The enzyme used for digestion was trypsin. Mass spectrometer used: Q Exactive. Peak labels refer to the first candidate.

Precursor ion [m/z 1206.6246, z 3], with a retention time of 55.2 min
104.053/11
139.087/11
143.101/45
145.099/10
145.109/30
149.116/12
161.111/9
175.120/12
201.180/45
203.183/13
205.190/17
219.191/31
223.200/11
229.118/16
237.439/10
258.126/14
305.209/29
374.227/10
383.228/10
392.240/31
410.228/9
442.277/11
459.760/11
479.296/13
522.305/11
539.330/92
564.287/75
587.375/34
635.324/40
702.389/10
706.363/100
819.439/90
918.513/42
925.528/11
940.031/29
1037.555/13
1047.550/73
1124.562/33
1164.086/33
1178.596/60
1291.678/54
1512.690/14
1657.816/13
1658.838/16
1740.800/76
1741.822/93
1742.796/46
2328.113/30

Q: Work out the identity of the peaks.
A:
m/z 104.053: imm(M)
m/z 175.120: y1+
m/z 229.118: internal VE
m/z 305.209: whole tag
m/z 392.240: b1+
m/z 442.277: y4+
m/z 522.305: y5-NH3+
m/z 539.330: y5+
m/z 564.287: b3+
m/z 587.375: internal PGK[+304.2054]
m/z 635.324: b4+
m/z 702.389: y6+
m/z 706.363: b5+
m/z 819.439: b6+
m/z 918.513: b7+
m/z 1037.555: y9+
m/z 1047.550: b8+
m/z 1124.562: y10+
m/z 1164.086: y18++
m/z 1178.596: b9+
m/z 1291.678: b10+
m/z 1512.690: y13+
m/z 1740.800: y15+

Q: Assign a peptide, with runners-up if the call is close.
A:
1. [+304.2054]-SGDAAIVEMIPGK[+304.2054]PMC[+57.0215]VESFSTYPPLGR (99%)